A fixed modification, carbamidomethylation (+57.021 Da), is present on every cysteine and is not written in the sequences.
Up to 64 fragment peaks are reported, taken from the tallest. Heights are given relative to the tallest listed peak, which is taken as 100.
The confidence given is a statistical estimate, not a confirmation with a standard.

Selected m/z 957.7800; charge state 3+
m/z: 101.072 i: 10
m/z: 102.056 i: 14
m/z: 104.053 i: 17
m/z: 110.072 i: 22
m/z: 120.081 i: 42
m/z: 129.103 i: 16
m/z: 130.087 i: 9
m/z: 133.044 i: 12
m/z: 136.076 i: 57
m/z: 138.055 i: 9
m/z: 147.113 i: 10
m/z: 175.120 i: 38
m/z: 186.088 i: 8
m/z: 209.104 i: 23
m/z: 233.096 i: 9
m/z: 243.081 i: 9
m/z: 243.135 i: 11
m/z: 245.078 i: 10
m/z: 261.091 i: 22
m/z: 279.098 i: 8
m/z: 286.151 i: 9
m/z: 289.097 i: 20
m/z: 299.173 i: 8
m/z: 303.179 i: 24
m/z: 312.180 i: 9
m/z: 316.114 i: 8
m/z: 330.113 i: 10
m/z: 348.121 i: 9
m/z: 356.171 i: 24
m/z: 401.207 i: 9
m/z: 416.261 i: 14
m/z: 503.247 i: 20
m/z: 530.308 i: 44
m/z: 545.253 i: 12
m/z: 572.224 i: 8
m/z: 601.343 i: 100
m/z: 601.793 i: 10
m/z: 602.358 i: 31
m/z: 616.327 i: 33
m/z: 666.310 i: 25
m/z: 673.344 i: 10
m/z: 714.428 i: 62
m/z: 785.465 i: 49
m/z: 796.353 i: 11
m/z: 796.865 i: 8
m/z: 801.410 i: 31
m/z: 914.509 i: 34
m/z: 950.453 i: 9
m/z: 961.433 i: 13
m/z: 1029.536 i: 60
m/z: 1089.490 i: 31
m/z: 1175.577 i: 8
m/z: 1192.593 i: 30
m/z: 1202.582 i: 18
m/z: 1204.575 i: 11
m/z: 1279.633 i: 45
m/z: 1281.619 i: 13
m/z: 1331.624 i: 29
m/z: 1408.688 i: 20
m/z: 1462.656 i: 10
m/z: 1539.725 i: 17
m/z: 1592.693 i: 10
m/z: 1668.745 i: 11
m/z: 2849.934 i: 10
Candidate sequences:
  AHFFLGQCQLEMESYDEAIANLQR picked at isotope +1, 90%
Calculated mass: 2869.3163 Da
Explained intensity: 89%
Backbone bonds with an ion: 22 of 23
Precursor neutral mass: 2870.318 Da (M+1 peak)
Fragment ions: 101.072 (Q immonium), 102.056 (E immonium), 104.053 (M immonium), 110.072 (H immonium), 120.081 (F immonium), 133.044 (C(cam) immonium), 136.076 (Y immonium), 175.120 (y1), 186.088 (internal GQ), 209.104 (b2), 233.096 (internal EM-CO), 243.081 (internal EM-H2O), 243.135 (internal LE), 245.078 (internal DE), 261.091 (internal EM), 279.098 (internal YD), 286.151 (y2-NH3), 289.097 (internal QC), 299.173 (internal LGQ), 303.179 (y2), 316.114 (internal DEA), 330.113 (internal MES-H2O), 348.121 (internal MES), 356.171 (b3), 401.207 (b7²⁺), 416.261 (y3), 503.247 (b4), 530.308 (y4), 545.253 (b9²⁺), 601.343 (y5), 601.793 (b10²⁺), 616.327 (b5), 666.310 (b11²⁺), 673.344 (b6), 714.428 (y6), 785.465 (y7), 796.353 (b13²⁺), 801.410 (b7), 914.509 (y8), 961.433 (b8), 1029.536 (y9), 1089.490 (b9), 1175.577 (y10-NH3), 1192.593 (y10), 1202.582 (b10), 1279.633 (y11), 1331.624 (b11), 1408.688 (y12), 1462.656 (b12), 1539.725 (y13), 1668.745 (y14)

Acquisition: organism=Homo sapiens. Conditions of this sample: material: cells; extract: HLA class I bound peptides (immunoprecipitation); fraction: SCX fraction 3. Which fragmentation method? HCD.